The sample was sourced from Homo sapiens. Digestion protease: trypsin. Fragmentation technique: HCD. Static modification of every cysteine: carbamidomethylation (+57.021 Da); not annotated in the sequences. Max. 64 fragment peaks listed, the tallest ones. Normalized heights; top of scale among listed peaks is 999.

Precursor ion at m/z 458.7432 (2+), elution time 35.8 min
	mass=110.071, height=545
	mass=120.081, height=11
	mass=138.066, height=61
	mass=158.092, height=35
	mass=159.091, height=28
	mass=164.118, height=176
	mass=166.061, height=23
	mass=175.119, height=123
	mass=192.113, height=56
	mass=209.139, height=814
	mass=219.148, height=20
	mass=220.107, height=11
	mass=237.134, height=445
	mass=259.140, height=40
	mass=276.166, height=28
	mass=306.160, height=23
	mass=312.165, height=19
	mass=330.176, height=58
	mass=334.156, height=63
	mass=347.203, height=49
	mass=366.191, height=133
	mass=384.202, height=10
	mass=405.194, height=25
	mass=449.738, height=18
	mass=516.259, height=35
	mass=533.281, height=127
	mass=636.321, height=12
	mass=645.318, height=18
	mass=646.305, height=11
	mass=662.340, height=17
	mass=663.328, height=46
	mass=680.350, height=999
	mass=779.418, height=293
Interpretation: HVFWATR
Reliability: confident
Alternatives: none close
Molecular formula: C44H61N13O9
Error: +0.4 ppm
From protein: Polyprenol dehydrogenase (DHRSX, Q8N5I4)
Location: 250-256
Protein's organism: Homo sapiens
Precursor neutral mass: 915.472 Da
Annotation:
y(1) 175.12
y(2) 276.17
y(3) 347.20
y(4) 533.28
y(5) 680.35
y(6) 779.42
b(2) 237.13
b(3) 384.20
y(1)-NH3 158.09
y(2)-NH3 259.14
y(3)-NH3 330.18
y(4)-NH3 516.26
y(5)-H2O 662.34
y(5)-NH3 663.33
b(3)-H2O 366.19
a(2) 209.14
precursor-H2O++ 449.74
internal FW-CO 306.16
internal FW 334.16
internal FWA 405.19
immonium H 110.07
immonium F 120.08
immonium W 159.09